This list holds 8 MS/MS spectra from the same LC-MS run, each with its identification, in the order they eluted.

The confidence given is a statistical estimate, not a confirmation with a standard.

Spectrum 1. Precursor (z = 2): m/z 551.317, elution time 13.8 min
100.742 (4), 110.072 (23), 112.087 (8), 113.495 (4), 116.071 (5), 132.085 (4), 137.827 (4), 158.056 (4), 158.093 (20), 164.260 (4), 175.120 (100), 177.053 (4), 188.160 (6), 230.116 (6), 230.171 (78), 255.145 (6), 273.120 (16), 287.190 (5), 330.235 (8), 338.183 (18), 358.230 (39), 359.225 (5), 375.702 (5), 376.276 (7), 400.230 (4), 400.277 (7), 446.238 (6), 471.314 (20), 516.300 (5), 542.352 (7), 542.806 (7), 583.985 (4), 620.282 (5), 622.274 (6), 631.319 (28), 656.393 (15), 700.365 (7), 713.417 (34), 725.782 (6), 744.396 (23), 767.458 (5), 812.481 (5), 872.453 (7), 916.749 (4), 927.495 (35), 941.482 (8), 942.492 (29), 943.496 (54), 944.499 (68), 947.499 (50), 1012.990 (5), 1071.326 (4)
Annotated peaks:
m/z 175.120: y1 +R
m/z 446.238: y4 +GVD
m/z 631.319: y6 +AN
m/z 744.396: y7 +L
m/z 358.230: b1 +[TMT6plex]-Q
m/z 471.314: b2 +L
m/z 542.352: b3 +A
m/z 656.393: b4 +N
m/z 713.417: b5 +G
m/z 812.481: b6 +V
m/z 158.093: y1-NH3
m/z 273.120: y2-NH3
m/z 330.235: a1
m/z 542.806: precursor-NH3++
m/z 112.087: imm. R-NH3
m/z 230.171: cleaved tag
Candidate: [TMT6plex]-QLANGVDR
Estimated confidence: 0.99
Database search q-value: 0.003; Taxon: Homo sapiens

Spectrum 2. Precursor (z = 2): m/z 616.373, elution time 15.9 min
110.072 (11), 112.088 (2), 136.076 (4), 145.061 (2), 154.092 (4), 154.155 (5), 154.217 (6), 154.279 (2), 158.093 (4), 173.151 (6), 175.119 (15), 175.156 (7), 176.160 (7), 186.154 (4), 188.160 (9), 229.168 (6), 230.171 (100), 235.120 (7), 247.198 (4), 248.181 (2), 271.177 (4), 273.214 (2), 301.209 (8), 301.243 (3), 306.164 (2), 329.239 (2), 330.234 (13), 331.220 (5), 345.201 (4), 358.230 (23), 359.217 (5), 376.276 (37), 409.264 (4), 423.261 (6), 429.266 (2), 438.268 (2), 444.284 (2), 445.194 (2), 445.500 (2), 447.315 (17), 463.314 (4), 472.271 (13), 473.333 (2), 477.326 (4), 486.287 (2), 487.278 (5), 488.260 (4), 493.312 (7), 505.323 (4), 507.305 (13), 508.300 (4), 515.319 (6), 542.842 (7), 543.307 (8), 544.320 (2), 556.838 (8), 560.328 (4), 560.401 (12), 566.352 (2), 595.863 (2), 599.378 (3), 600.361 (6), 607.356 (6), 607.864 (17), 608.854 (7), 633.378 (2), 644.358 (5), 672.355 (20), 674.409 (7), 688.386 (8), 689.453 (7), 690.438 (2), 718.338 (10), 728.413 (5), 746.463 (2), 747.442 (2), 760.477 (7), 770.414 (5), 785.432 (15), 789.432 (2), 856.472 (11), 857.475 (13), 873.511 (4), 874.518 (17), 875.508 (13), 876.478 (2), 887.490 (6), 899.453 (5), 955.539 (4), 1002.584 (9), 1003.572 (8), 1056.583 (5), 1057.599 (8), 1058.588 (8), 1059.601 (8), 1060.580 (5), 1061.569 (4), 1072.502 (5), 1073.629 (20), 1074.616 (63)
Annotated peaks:
m/z 376.276: y1 +K[TMT6plex]
m/z 447.315: y2 +A
m/z 560.401: y3 +L
m/z 689.453: y4 +E
m/z 760.477: y5 +A
m/z 874.518: y6 +N
m/z 358.230: b1 +[TMT6plex]-Q
m/z 472.271: b2 +N
m/z 543.307: b3 +A
m/z 672.355: b4 +E
m/z 785.432: b5 +L
m/z 856.472: b6 +A
m/z 330.234: a1
m/z 444.284: a2
m/z 515.319: a3
m/z 644.358: a4
m/z 607.864: precursor-NH3++
m/z 230.171: cleaved tag
m/z 857.475: b6 iso1
Candidate: [TMT6plex]-QNAELAK[TMT6plex]
Estimated confidence: 0.99
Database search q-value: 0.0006; Taxon: Homo sapiens

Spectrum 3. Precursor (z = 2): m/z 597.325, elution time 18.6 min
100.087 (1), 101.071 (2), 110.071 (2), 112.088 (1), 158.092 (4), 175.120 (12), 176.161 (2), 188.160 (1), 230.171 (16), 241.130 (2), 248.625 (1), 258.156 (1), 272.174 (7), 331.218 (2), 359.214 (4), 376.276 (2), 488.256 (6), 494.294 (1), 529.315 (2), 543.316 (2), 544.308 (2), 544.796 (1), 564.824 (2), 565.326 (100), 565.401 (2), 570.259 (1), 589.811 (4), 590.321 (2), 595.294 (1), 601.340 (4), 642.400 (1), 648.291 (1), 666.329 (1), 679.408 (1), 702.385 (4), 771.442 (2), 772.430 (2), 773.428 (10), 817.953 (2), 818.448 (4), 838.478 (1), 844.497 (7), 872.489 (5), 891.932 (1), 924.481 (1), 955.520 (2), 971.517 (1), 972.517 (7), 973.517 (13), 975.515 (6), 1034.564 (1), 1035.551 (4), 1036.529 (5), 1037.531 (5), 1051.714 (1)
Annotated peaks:
m/z 175.120: y1 +R
m/z 359.214: b1 +[TMT6plex]-E
m/z 488.256: b2 +E
m/z 601.340: b3 +L
m/z 702.385: b4 +T
m/z 773.428: b5 +A
m/z 872.489: b6 +V
m/z 158.092: y1-NH3
m/z 258.156: y2-CH4SO
m/z 771.442: y7-CH4SO
m/z 331.218: a1
m/z 844.497: a6
m/z 565.326: precursor-CH4SO++
m/z 112.088: imm. R-NH3
m/z 230.171: cleaved tag
Candidate: [TMT6plex]-EELTAVM[Oxidation]R
Estimated confidence: 0.99
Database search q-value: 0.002

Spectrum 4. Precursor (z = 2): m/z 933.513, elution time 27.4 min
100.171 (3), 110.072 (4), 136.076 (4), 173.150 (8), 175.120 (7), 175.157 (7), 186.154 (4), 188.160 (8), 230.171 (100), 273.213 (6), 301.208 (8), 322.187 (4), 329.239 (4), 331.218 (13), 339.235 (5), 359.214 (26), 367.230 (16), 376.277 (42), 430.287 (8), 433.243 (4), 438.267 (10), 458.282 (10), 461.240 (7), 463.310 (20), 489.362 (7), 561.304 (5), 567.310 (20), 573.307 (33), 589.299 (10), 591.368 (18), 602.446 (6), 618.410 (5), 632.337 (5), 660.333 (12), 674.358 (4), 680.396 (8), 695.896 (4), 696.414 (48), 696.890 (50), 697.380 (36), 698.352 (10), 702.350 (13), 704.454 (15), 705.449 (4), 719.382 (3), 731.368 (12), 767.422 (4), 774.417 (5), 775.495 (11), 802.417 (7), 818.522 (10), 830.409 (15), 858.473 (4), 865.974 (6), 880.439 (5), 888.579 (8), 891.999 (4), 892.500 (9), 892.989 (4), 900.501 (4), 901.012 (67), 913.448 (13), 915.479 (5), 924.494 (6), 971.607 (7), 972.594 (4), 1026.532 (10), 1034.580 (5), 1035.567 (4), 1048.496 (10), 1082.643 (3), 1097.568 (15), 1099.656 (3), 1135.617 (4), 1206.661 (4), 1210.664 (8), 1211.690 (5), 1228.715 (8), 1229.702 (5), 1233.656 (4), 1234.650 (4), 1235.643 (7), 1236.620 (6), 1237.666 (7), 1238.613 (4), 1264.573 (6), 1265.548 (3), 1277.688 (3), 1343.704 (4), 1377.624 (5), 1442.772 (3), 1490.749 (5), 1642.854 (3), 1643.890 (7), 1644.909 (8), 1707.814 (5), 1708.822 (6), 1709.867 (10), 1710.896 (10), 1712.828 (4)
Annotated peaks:
m/z 376.277: y1 +K[TMT6plex]
m/z 489.362: y2 +L
m/z 602.446: y3 +L
m/z 818.522: y5 +SE
m/z 301.208: b1 +[TMT6plex]-A
m/z 461.240: b2 +C[Carbamidomethyl]
m/z 589.299: b3 +Q
m/z 660.333: b4 +A
m/z 731.368: b5 +A
m/z 1048.496: b8 +TTD
m/z 1264.573: b10 +SE
m/z 1490.749: b12 +LL
m/z 273.213: a1
m/z 433.243: a2
m/z 561.304: a3
m/z 632.337: a4
m/z 924.494: precursor-H2O++
m/z 230.171: cleaved tag
Candidate: [TMT6plex]-AC[Carbamidomethyl]QAATTDSELLK[TMT6plex]
Estimated confidence: 0.90
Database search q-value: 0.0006; Taxon: Homo sapiens
Likely co-fragmented peptide: [TMT6plex]-EVDEQM[Oxidation]LAIQSK[TMT6plex] (2+), giving b2 458.282, y2 463.310, b3 573.307, y3 591.368, b4 702.350, y4 704.454, y5 775.495, b5 830.409, y6 888.579

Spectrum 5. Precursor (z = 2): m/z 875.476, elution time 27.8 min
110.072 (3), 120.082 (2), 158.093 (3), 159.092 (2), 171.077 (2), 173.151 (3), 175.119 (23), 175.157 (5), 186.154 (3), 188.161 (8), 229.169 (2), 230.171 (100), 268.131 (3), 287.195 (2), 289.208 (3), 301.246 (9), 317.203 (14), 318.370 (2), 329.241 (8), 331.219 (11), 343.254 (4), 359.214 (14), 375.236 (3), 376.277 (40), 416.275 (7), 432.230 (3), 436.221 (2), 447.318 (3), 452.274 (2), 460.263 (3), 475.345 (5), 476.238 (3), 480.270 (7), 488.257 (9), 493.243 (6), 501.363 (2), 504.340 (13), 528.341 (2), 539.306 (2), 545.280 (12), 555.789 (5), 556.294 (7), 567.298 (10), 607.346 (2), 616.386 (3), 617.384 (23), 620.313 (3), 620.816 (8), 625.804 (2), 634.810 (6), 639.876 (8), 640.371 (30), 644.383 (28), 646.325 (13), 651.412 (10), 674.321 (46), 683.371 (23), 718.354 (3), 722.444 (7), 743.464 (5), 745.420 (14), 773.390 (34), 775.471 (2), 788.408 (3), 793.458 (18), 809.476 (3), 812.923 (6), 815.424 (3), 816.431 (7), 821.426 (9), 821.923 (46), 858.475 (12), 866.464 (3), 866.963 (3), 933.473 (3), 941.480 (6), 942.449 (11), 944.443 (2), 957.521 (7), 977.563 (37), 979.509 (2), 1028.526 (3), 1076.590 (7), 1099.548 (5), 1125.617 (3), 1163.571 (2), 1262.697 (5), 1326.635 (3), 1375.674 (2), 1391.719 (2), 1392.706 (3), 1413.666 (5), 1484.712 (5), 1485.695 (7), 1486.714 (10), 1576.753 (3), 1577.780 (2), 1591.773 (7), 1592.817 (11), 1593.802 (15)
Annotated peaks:
m/z 376.277: y1 +K[TMT6plex]
m/z 504.340: y2 +Q
m/z 651.412: y3 +F
m/z 722.444: y4 +A
m/z 809.476: y5 +S
m/z 977.563: y7 +PA
m/z 1262.697: y10 +GEV
m/z 359.214: b1 +[TMT6plex]-E
m/z 488.257: b2 +E
m/z 545.280: b3 +G
m/z 674.321: b4 +E
m/z 773.390: b5 +V
m/z 941.480: b7 +PA
m/z 1028.526: b8 +S
m/z 1099.548: b9 +A
m/z 331.219: a1
m/z 460.263: a2
m/z 646.325: a4
m/z 866.464: precursor-H2O++
m/z 866.963: precursor-NH3++
m/z 120.082: imm. F
m/z 230.171: cleaved tag
Candidate: [TMT6plex]-EEGEVPASAFQK[TMT6plex]
Estimated confidence: 0.99
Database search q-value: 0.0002; Taxon: Homo sapiens

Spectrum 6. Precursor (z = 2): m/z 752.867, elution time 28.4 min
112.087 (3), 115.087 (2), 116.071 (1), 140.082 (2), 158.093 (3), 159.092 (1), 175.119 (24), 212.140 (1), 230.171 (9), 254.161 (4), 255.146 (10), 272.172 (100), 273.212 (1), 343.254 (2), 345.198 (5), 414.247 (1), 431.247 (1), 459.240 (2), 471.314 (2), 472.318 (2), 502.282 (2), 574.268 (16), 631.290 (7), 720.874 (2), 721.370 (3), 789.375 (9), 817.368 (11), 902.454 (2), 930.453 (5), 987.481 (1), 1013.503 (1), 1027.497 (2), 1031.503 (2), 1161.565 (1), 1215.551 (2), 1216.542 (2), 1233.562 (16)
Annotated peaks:
m/z 175.119: y1 +R
m/z 272.172: y2 +P
m/z 345.198: b1 +[TMT6plex]-D
m/z 459.240: b2 +N
m/z 574.268: b3 +D
m/z 631.290: b4 +G
m/z 817.368: b5 +W
m/z 930.453: b6 +L
m/z 1031.503: b7 +T
m/z 1233.562: b9 +SD
m/z 158.093: y1-NH3
m/z 254.161: y2-H2O
m/z 255.146: y2-NH3
m/z 1215.551: b9-H2O
m/z 1216.542: b9-NH3
m/z 431.247: a2
m/z 789.375: a5
m/z 902.454: a6
m/z 112.087: imm. R-NH3
m/z 159.092: imm. W
m/z 230.171: cleaved tag
Candidate: [TMT6plex]-DNDGWLTSDPR
Estimated confidence: 0.99
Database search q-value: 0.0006; Taxon: Homo sapiens

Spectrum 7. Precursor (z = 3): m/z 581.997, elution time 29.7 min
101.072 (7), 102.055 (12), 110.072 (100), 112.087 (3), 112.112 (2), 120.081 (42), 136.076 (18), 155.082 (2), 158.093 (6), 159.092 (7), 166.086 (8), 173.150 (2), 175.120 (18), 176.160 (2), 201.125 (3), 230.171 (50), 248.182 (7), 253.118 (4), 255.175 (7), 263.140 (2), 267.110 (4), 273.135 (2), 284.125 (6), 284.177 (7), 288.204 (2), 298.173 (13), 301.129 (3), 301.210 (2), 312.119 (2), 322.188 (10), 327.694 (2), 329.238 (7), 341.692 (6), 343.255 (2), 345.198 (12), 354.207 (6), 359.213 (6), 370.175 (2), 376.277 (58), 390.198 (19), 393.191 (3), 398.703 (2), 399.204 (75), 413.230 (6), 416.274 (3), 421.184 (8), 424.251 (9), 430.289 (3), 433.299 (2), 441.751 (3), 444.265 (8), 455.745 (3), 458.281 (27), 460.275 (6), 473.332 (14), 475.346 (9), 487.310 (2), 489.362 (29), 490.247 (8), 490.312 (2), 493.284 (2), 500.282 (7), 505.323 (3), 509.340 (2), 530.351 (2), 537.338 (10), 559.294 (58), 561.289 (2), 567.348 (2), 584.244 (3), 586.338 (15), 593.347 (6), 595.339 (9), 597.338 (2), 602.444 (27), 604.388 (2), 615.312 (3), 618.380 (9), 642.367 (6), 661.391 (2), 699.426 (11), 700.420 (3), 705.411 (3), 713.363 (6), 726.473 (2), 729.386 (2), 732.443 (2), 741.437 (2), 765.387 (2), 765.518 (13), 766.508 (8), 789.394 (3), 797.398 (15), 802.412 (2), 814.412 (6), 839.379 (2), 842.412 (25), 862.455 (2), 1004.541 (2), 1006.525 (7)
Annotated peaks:
m/z 376.277: y1 +K[TMT6plex]
m/z 489.362: y2 +L
m/z 602.444: y3 +I
m/z 593.347: y8++
m/z 345.198: b1 +[TMT6plex]-D
m/z 444.265: b2 +V
m/z 559.294: b3 +D
m/z 713.363: b5 +PG
m/z 842.412: b6 +E
m/z 416.274: a2
m/z 814.412: a6
m/z 284.125: int PGE
m/z 421.184: int PGEH
m/z 584.244: int PGEHY
m/z 102.055: imm. E
m/z 110.072: imm. H
m/z 136.076: imm. Y
m/z 230.171: cleaved tag
Candidate: [TMT6plex]-DVDPGEHYILK[TMT6plex]
Estimated confidence: 0.99
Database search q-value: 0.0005; Taxon: Homo sapiens

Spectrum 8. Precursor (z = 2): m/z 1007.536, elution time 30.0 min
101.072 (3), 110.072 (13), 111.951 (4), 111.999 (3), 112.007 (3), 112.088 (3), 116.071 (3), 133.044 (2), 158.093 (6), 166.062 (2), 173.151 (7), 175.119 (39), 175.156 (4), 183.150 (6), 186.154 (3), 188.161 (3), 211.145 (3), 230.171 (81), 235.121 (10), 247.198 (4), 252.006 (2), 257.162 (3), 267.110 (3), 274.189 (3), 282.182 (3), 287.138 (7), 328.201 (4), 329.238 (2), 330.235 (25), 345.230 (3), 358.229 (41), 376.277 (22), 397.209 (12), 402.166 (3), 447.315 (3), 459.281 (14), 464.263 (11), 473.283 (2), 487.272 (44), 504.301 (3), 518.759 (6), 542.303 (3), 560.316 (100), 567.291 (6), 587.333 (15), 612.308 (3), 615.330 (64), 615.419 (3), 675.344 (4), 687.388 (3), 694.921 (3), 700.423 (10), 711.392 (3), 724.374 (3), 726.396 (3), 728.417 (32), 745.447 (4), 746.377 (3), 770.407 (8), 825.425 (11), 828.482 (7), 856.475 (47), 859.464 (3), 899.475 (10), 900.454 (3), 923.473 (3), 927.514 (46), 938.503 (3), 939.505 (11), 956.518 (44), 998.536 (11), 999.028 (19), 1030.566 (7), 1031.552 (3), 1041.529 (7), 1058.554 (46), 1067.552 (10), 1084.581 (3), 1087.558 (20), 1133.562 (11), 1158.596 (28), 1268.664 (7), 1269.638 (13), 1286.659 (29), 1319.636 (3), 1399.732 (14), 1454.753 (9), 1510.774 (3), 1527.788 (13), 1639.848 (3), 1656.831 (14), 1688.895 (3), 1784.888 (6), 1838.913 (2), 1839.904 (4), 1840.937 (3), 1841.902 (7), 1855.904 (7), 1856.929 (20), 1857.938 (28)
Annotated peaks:
m/z 175.119: y1 +R
m/z 274.189: y2 +V
m/z 473.283: y4 +QA
m/z 560.316: y5 +S
m/z 675.344: y6 +D
m/z 746.377: y7 +A
m/z 859.464: y8 +L
m/z 956.518: y9 +P
m/z 1087.558: y10 +M
m/z 1158.596: y11 +A
m/z 1286.659: y12 +Q
m/z 1399.732: y13 +I
m/z 1527.788: y14 +Q
m/z 1656.831: y15 +E
m/z 358.229: b1 +[TMT6plex]-Q
m/z 487.272: b2 +E
m/z 615.330: b3 +Q
m/z 728.417: b4 +I
m/z 856.475: b5 +Q
m/z 927.514: b6 +A
m/z 1058.554: b7 +M
m/z 1454.753: b11
m/z 158.093: y1-NH3
m/z 257.162: y2-NH3
m/z 328.201: y3-NH3
m/z 542.303: y5-H2O
m/z 938.503: y9-H2O
m/z 1269.638: y12-NH3
m/z 1510.774: y14-NH3
m/z 711.392: b4-NH3
m/z 1041.529: b7-NH3
m/z 330.235: a1
m/z 459.281: a2
m/z 587.333: a3
m/z 700.423: a4
m/z 828.482: a5
m/z 998.536: precursor-H2O++
m/z 999.028: precursor-NH3++
m/z 183.150: int PL-CO
m/z 211.145: int PL
m/z 282.182: int PLA
m/z 287.138: int SQA
m/z 397.209: int PLAD
m/z 402.166: int ADSQ
m/z 101.072: imm. Q
m/z 112.088: imm. R-NH3
m/z 230.171: cleaved tag
Candidate: [TMT6plex]-QEQIQAMPLADSQAVR
Estimated confidence: 0.99
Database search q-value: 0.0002; Taxon: Homo sapiens

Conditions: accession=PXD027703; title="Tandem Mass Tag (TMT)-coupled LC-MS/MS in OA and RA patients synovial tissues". Sample origin: Homo sapiens. Synovial tissue lysed in SDT buffer (SDS, Tris, DTT), trypsin digestion, TMT labelling, high pH reversed-phase fractionation into fractions, LC-MS/MS on Q Exactive. The enzyme used for digestion was trypsin. The fragmentation method was HCD, and the measurements were made on Q Exactive.